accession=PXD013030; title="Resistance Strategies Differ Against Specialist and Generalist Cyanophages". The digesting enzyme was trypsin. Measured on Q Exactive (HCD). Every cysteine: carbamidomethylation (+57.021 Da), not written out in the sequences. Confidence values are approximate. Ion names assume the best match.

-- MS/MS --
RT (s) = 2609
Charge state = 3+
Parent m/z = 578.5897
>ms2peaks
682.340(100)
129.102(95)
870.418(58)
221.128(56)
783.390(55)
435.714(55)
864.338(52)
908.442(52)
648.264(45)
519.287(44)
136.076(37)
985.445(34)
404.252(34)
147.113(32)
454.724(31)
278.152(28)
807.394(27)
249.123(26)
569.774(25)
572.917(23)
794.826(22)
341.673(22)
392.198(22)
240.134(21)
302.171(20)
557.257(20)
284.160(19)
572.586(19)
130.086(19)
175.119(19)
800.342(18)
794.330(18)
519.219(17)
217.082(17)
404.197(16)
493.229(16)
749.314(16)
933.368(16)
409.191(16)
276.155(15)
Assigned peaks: {"129.102": "y1-H2O", "130.086": "y1-NH3", "136.076": "immonium Y", "147.113": "y1", "217.082": "internal TD", "240.134": "b2-NH3", "276.155": "y2", "341.673": "y5++", "392.198": "y6++", "404.197": "b3", "404.252": "y3", "435.714": "y7++", "493.229": "y8++", "519.219": "b4", "557.257": "prec-CH4SO+++", "572.586": "prec-H2O+++", "572.917": "prec-NH3+++", "648.264": "b5", "682.340": "y5", "749.314": "b6", "783.390": "y6", "794.330": "b13++", "794.826": "y13-NH3++", "800.342": "b7-CH4SO", "864.338": "b7", "870.418": "y7", "933.368": "b8-H2O", "985.445": "y8"}
Potential peptides: {"KQM(ox)DETDSTYDKEK": "firm, 99%"}
Modified residues: oxidation on M3
Calculated mass: 1732.7462 Da
Intensity explained: 71%
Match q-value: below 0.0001
Order not shown by the fragments: K1-M3, Y10-D11